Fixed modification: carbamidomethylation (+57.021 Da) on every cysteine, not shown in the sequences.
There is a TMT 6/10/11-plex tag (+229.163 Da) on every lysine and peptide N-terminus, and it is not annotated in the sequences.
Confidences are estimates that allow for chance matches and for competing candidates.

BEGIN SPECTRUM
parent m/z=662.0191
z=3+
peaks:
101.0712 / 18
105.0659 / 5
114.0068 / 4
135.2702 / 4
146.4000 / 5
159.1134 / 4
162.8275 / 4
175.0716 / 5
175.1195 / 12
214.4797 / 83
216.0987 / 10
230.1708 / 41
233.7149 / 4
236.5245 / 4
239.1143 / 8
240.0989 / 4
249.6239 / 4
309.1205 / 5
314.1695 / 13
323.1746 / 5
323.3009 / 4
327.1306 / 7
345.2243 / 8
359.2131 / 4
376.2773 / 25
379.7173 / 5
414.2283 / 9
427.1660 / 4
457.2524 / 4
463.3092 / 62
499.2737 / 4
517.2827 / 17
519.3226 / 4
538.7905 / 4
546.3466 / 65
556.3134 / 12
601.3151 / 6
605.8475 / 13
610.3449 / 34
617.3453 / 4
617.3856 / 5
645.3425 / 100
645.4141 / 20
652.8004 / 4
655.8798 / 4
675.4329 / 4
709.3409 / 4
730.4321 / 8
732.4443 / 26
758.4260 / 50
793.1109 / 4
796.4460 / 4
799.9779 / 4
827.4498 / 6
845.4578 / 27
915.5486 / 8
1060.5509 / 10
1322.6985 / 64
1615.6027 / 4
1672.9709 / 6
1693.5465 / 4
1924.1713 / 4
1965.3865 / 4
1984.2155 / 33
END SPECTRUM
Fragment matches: y1 376.2773; y2 463.3092; y3 610.3449; y5 796.4460; b1 359.2131; b3 517.2827; b4 645.3425; b5 758.4260; b6 845.4578; b8 1060.5509; y3-CH4SO 546.3466; y4-CH4SO 645.4141; y5-CH4SO 732.4443; b3-H2O 499.2737; b6-H2O 827.4498; a4 617.3453; a5 730.4321; internal SS 175.0716; internal SQ 216.0987; immonium Q 101.0712; whole tag 230.1708
Suggested sequence: EGTQLSSQQSVM(+15.99)SK - 99%
Modified residues: oxidation on M12 | Monoisotopic mass: 1983.0349 Da | Error: +0.3 ppm | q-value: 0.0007 | Protein: Protein mono-ADP-ribosyltransferase PARP14 (PARP14, Q460N5) | Residues: 1387-1400 | Observed mass: 1983.035 Da | Stretches of unproven order: G2-T3, S7-Q8, S10-V11

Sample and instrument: Sample species: Homo sapiens. Conditions of this sample: strain: iPSC line with NKX2-1 GFP and SFTPC tdTomato reporters; material: iPSC-derived alveolar epithelial type 2 cells; genotype: doxycycline-inducible KRAS G12D in AAVS1; extract: whole proteome; tmt mix: doxycycline vs vehicle. The digestion used trypsin. The peptides were measured on Q Exactive HF-X. Charge deconvolution was applied to those fragments whose charge was readable.